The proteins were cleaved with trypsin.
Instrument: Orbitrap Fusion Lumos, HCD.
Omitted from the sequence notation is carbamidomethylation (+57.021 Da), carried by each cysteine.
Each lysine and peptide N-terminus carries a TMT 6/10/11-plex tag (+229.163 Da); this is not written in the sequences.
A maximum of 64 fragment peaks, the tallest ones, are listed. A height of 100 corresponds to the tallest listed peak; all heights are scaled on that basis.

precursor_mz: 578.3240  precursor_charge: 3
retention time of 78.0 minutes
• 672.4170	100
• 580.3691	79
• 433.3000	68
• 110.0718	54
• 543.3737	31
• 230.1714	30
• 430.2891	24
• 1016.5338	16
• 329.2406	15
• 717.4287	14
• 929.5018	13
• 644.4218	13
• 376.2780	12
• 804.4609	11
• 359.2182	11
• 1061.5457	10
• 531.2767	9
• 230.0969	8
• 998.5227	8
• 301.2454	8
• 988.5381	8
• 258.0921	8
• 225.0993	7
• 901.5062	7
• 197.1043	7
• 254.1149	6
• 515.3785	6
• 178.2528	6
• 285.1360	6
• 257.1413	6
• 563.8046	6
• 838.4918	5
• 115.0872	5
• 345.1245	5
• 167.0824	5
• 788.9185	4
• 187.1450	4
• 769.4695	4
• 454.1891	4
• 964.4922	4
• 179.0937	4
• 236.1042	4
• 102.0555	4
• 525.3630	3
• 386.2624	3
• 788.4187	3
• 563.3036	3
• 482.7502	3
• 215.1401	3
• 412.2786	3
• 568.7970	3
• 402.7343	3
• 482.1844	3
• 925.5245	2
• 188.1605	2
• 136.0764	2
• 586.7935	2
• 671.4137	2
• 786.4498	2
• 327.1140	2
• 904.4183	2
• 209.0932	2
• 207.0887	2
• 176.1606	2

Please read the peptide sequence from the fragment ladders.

Precursor neutral mass is 1731.950 Da (m/z 578.3240, charge state 3+).

The y-ion series, read from the C-terminus, with a start of 19.018 (water plus a proton):
y1 376.2780: +357.2602 = K(+229.16)
y2 433.3000: +57.0220 = G
y3 580.3691: +147.0691 = F
y4 717.4287: +137.0596 = H
y5 804.4609: +87.0322 = S
y6 964.4922: +160.0313 = C(+57.02)
y7 1061.5457: +97.0535 = P
Remaining mass between the last y ion and MH+: 671.41 = a stretch of undetermined residues

From a start of one proton (1.007), the b ions read from the N-terminal end:
b1 329.2406: +328.2333 = V with the terminal +229.16
b2 430.2891: +101.0485 = T
b3 543.3737: +113.0846 = L/I
b4 672.4170: +129.0433 = E
b5 769.4695: +97.0525 = P
b6 929.5018: +160.0323 = C(+57.02)
b7 1016.5338: +87.0320 = S

The peptide comes out as VTLEPCSHFGK, calculated mass 1731.938 Da. The masses do not tell L from I, so that choice is not read from the ladders.

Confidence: firm
Labelled peaks: 102.0555 -> immonium E, 110.0718 -> immonium H, 187.1450 -> int TL-CO, 197.1043 -> int SH-CO, 207.0887 -> int SH-H2O, 215.1401 -> int TL, 225.0993 -> int SH, 230.0969 -> int PC-CO, 230.1714 -> tag ion, 257.1413 -> int HF-CO, 258.0921 -> int PC, 285.1360 -> int HF, 301.2454 -> a1, 327.1140 -> int PCS-H2O, 329.2406 -> b1, 345.1245 -> int PCS, 359.2182 -> y4^2, 376.2780 -> y1, 402.7343 -> y5^2, 412.2786 -> b2-H2O, 430.2891 -> b2, 433.3000 -> y2, 482.1844 -> int PCSH, 482.7502 -> y6^2, 515.3785 -> a3, 525.3630 -> b3-H2O, 531.2767 -> y7^2, 543.3737 -> b3, 580.3691 -> y3, 586.7935 -> y8-H2O^2, 644.4218 -> a4, 672.4170 -> b4, 717.4287 -> y4, 769.4695 -> b5, 786.4498 -> y5-H2O, 804.4609 -> y5, 901.5062 -> a6, 929.5018 -> b6, 964.4922 -> y6, 988.5381 -> a7, 998.5227 -> b7-H2O, 1016.5338 -> b7, 1061.5457 -> y7